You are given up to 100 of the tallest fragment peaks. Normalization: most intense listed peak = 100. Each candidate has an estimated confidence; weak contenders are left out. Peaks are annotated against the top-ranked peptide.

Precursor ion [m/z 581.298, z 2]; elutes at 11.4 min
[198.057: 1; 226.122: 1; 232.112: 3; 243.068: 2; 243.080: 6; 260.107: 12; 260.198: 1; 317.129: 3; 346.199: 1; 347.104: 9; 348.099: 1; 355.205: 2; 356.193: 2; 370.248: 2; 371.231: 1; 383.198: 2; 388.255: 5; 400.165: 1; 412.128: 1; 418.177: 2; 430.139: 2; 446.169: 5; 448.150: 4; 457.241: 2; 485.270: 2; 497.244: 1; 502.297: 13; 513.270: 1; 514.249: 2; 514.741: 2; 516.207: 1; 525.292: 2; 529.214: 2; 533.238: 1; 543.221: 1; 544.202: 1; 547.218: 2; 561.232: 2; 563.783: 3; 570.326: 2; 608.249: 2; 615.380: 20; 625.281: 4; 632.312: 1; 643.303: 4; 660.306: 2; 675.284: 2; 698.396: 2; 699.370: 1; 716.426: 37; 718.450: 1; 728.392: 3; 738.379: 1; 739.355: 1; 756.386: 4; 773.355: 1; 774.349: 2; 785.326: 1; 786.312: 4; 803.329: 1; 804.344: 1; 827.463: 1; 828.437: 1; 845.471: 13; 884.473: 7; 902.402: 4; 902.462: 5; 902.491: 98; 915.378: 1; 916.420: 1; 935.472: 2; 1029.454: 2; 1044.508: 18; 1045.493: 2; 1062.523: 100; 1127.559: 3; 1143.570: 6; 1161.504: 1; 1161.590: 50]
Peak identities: 1062.523 is y9, 902.491 is y8, 1161.590 is prec, 716.426 is y6, 615.380 is y5, 1044.508 is y9-H2O, 502.297 is y4, 845.471 is y7, 260.107 is b2, 347.104 is internal-C[Carbamidomethyl]GE, 446.169 is b4, 388.255 is y3, 902.402 is b8, 448.150 is internal-C[Carbamidomethyl]GET, 317.129 is b3, 232.112 is a2, 485.270 is y4-NH3, 1045.493 is y9-NH3, 547.218 is b5, 418.177 is a4, 457.241 is internal-TLNQ, 356.193 is internal-LNQ, 660.306 is b6, 774.349 is b7, 260.198 is y2, 827.463 is y7-H2O, 371.231 is y3-NH3, 828.437 is y7-NH3
Hits:
1. VC[Carbamidomethyl]GETLNQIK 0.99
Share of listed intensity explained: 79% | Bond coverage: 8 of 9 | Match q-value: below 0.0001 | Organism: Akkermansia muciniphila | Observed mass: 1160.581 Da

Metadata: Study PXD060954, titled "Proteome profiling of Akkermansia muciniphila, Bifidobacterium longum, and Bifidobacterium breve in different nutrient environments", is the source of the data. The specimen is from Akkermansia muciniphila ATCC BAA-835. Sample conditions: strain: ATCC BAA-835; treatment: monoculture; medium: BHI base medium; material: cell pellet; time: 24 h. The sample was digested using trypsin. The peptides were measured on timsTOF Pro.